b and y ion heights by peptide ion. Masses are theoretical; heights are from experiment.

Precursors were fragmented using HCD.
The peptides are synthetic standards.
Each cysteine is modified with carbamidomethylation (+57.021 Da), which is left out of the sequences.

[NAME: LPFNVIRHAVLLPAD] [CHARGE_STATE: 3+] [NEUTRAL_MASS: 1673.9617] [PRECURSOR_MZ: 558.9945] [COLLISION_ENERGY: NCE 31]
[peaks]
* (134.045; 16) y1
* (205.082; 2) y2
* (211.144; 2) b2
* (302.135; 29) y3
* (415.219; 1) y4
* (489.288; 5) b8(2+)
* (524.806; 28) b9(2+)
* (571.324; 2) b5
* (574.340; 67) b10(2+)
* (630.882; 100) b11(2+)
* (687.424; 46) b12(2+)
* (735.951; 2) b13(2+)
* (771.469; 2) b14(2+)
* (1147.673; 2) b10
* (1260.758; 2) b11

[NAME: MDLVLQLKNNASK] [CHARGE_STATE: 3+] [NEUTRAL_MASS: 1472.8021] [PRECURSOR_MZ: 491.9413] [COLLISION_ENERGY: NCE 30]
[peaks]
* (147.113; 15) y1
* (234.145; 17) y2
* (247.075; 54) b2
* (360.159; 15) b3
* (419.225; 10) y4
* (451.756; 10) y8(2+)
* (508.298; 78) y9(2+)
* (533.268; 17) y5
* (557.833; 49) y10(2+)
* (614.375; 61) y11(2+)
* (661.363; 24) y6
* (664.356; 2) b12(2+)
* (671.888; 100) y12(2+)
* (774.447; 39) y7
* (902.505; 24) y8
* (1015.589; 32) y9

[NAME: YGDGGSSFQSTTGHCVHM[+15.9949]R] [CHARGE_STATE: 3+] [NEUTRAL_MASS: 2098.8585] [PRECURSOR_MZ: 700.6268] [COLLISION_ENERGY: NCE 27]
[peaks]
* (221.092; 42) b2
* (322.154; 5) y2
* (336.119; 32) b3
* (393.140; 7) b4
* (459.213; 7) y3
* (601.264; 26) y10(2+)
* (665.293; 16) y11(2+)
* (718.312; 11) y5
* (738.827; 30) y12(2+)
* (782.343; 44) y13(2+)
* (825.859; 47) y14(2+)
* (854.370; 43) y15(2+)
* (855.371; 21) y6
* (882.881; 93) y16(2+)
* (912.393; 11) y7
* (940.394; 79) y17(2+)
* (968.905; 100) y18(2+)
* (1013.440; 5) y8
* (1201.520; 7) y10

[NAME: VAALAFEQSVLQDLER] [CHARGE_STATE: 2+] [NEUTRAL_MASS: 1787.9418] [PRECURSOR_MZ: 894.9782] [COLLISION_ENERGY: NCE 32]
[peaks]
* (171.113; 37) b2
* (175.119; 16) y1
* (242.150; 90) b3
* (304.162; 11) y2
* (355.234; 23) b4
* (417.246; 26) y3
* (426.271; 16) b5
* (532.273; 25) y4
* (573.340; 9) b6
* (660.331; 30) y5
* (702.382; 4) b7
* (773.415; 54) y6
* (774.407; 11) y13(2+)
* (830.441; 4) b8
* (872.484; 25) y7
* (917.473; 3) b9
* (959.516; 63) y8
* (1087.574; 52) y9
* (1216.617; 72) y10
* (1363.685; 100) y11
* (1434.722; 72) y12
* (1547.806; 7) y13
* (1618.844; 4) y14

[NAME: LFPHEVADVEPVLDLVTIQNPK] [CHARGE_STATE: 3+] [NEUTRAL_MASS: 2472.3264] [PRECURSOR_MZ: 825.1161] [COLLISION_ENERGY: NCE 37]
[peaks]
* (147.113; 18) y1
* (244.166; 72) y2
* (261.160; 14) b2
* (358.213; 60) b3
* (455.227; 6) b8(2+)
* (486.267; 44) y4
* (495.271; 8) b4
* (504.761; 6) b9(2+)
* (569.282; 10) b10(2+)
* (599.351; 39) y5
* (617.809; 12) b11(2+)
* (624.314; 29) b5
* (667.343; 7) b12(2+)
* (700.399; 100) y6
* (723.382; 31) b6
* (794.420; 20) b7
* (799.467; 67) y7
* (909.446; 56) b8
* (912.551; 18) y8
* (1008.515; 46) b9
* (1027.578; 38) y9
* (1137.557; 99) b10
* (1140.662; 21) y10
* (1234.610; 4) b11
* (1239.731; 5) y11
* (1333.679; 7) b12
* (1336.783; 8) y12

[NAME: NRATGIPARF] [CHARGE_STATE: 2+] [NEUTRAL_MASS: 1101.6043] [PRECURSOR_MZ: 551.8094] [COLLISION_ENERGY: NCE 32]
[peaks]
* (166.086; 6) y1
* (271.151; 23) b2
* (322.187; 3) y2
* (342.188; 5) b3
* (355.701; 5) b7(2+)
* (393.224; 2) y3
* (443.236; 2) b4
* (469.270; 67) b9(2+)
* (490.277; 45) y4
* (494.788; 6) y9(2+)
* (500.258; 9) b5
* (603.361; 6) y5
* (613.342; 100) b6
* (660.383; 27) y6
* (761.430; 33) y7
* (781.432; 19) b8
* (832.468; 61) y8

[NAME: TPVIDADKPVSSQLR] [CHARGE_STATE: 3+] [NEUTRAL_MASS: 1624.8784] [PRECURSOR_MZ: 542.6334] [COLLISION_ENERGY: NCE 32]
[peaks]
* (175.119; 6) y1
* (199.108; 22) b2
* (288.203; 2) y2
* (298.176; 23) b3
* (393.727; 26) y7(2+)
* (411.260; 6) b4
* (416.262; 2) y3
* (457.775; 12) y8(2+)
* (469.253; 1) b9(2+)
* (503.294; 9) y4
* (515.288; 3) y9(2+)
* (526.287; 5) b5
* (550.807; 14) y10(2+)
* (590.326; 46) y5
* (597.324; 2) b6
* (608.320; 38) y11(2+)
* (664.862; 63) y12(2+)
* (689.394; 19) y6
* (712.351; 5) b7
* (714.396; 35) y13(2+)
* (762.923; 10) y14(2+)
* (786.447; 100) y7
* (840.446; 2) b8
* (914.542; 6) y8
* (1029.569; 4) y9
* (1100.606; 2) y10
* (1215.633; 4) y11

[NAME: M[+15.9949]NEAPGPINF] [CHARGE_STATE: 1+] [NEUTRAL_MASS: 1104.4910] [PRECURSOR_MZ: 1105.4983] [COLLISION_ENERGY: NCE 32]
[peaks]
* (262.086; 15) b2
* (280.129; 11) y2
* (391.128; 18) b3
* (462.165; 10) b4
* (490.266; 20) y4
* (547.287; 8) y5
* (616.240; 1) b6
* (644.340; 100) y6
* (715.377; 9) y7
* (826.376; 1) b8

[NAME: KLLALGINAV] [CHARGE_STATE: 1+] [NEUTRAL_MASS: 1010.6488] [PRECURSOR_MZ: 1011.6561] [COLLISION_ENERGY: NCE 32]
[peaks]
* (242.186; 8) b2
* (303.166; 11) y3
* (355.270; 17) b3
* (416.250; 4) y4
* (426.307; 53) b4
* (473.272; 3) y5
* (539.392; 85) b5
* (586.356; 15) y6
* (596.413; 70) b6
* (657.393; 10) y7
* (709.497; 100) b7
* (770.477; 5) y8
* (823.540; 36) b8
* (894.577; 49) b9

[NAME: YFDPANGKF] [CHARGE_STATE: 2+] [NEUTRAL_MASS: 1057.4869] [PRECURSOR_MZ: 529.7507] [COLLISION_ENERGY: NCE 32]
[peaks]
* (166.086; 8) y1
* (294.181; 6) y2
* (311.139; 17) b2
* (317.171; 12) y6(2+)
* (351.203; 8) y3
* (426.166; 14) b3
* (448.219; 3) y8(2+)
* (465.246; 14) y4
* (536.283; 10) y5
* (633.336; 100) y6
* (748.362; 41) y7
* (895.431; 12) y8